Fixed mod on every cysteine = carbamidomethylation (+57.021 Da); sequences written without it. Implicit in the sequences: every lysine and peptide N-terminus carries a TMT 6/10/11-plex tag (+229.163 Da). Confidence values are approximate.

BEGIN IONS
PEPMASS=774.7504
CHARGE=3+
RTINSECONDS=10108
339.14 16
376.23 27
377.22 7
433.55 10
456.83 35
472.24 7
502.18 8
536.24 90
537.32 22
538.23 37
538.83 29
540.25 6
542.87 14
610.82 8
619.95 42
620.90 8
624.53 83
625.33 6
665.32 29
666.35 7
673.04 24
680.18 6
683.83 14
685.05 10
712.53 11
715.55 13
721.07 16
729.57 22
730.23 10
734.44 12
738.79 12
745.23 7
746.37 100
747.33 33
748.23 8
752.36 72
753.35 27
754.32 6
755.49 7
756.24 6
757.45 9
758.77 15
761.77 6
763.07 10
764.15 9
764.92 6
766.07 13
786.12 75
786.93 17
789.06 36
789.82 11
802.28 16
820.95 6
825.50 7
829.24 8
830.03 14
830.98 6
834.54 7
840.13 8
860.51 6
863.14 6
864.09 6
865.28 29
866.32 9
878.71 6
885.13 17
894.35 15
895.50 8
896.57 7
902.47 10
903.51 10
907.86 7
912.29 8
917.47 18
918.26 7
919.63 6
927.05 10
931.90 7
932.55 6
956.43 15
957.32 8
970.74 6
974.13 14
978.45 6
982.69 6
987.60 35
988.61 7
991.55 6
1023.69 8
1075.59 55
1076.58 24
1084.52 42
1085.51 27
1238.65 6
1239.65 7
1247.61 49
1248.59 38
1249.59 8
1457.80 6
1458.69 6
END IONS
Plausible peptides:
- CGWIPIQYPIISECK (99%)
Calculated monoisotopic mass: 2321.2318 Da; Measured neutral mass: 2321.229 Da; Stretches of unproven order: C1-I4, P5-I6
Marked peaks: y(1) (376.23), y(2) (536.24), y(3) (665.32), y(4) (752.36), y(5) (865.28), y(6) (978.45), y(7) (1075.59), y(7)^2 (538.23), y(8) (1238.65), y(8)^2 (619.95), y(9)^2 (683.83), y(11)^2 (789.06), b(4) (746.37), b(6) (956.43), b(7) (1084.52), b(7)^2 (542.87), b(8) (1247.61), b(8)^2 (624.53), b(9)^2 (673.04), b(10) (1457.80), b(10)^2 (729.57), b(11)^2 (786.12), b(14)^2 (974.13), y(8)-18^2 (610.82), b(13)-18^2 (885.13), y(1) M+1 (377.22), y(2) M+1 (537.32), y(3) M+1 (666.35), b(4) M+1 (747.33), y(4) M+1 (753.35), y(5) M+1 (866.32), b(6) M+1 (957.32), y(7) M+1 (1076.58), b(7) M+1 (1085.51), b(8) M+1 (1248.59), b(10) M+1 (1458.69)

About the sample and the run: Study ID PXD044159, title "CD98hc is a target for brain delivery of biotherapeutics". Sample: Homo sapiens. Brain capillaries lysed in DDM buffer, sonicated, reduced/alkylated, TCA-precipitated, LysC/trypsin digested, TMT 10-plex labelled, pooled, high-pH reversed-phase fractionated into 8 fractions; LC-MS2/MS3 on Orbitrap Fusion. Enzymatic digestion was performed using trypsin. Fragment spectra were generated by CID and measured on Orbitrap Fusion. Expect fragment mass errors of up to 0.5 m/z.